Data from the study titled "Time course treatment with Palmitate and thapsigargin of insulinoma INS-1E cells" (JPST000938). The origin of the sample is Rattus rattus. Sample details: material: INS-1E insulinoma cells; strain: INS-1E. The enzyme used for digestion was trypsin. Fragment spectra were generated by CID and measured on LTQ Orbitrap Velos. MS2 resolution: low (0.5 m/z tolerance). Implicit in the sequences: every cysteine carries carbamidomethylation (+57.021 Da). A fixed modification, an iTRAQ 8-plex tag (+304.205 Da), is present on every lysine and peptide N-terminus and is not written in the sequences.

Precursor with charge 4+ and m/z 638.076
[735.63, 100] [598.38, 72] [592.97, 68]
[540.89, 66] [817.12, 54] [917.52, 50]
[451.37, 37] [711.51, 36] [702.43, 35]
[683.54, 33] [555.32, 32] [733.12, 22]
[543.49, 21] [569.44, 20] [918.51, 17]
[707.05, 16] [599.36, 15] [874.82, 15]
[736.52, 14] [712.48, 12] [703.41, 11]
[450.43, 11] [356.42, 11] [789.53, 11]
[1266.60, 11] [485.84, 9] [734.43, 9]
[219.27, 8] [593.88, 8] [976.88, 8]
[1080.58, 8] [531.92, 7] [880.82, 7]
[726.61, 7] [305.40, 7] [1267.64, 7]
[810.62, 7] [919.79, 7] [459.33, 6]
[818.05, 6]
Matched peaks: 356.42 (y3^2+); 451.37 (y1); 459.33 (b5^2+); 485.84 (y5^2+); 540.89 (b6^2+); 543.49 (y6^2+); 555.32 (b2); 569.44 (b7^2+); 592.97 (y7^2+); 598.38 (y2); 599.36 (y2 13C); 683.54 (b9^2+); 702.43 (b3); 703.41 (b3 13C); 707.05 (y9^2+); 711.51 (y3); 712.48 (y3 13C); 726.61 (y10-H2O^2+); 733.12 (b10^2+); 735.63 (y10^2+); 789.53 (b4); 810.62 (y4); 817.12 (y11^2+); 880.82 (y12^2+); 917.52 (b5); 918.51 (b5 13C); 1080.58 (b6); 1266.60 (b8); 1267.64 (b8 13C)
Candidates, best first: {"SYFSQYGEVVDCVIM(ox)K": "99%"}
PTMs: oxidation on M15
Formula: C100[13C]14H177N25[15N]2O34S2
Calculated mass: 2548.2803 Da
Share of listed intensity explained: 89%
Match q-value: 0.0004
Precursor neutral mass: 2548.275 Da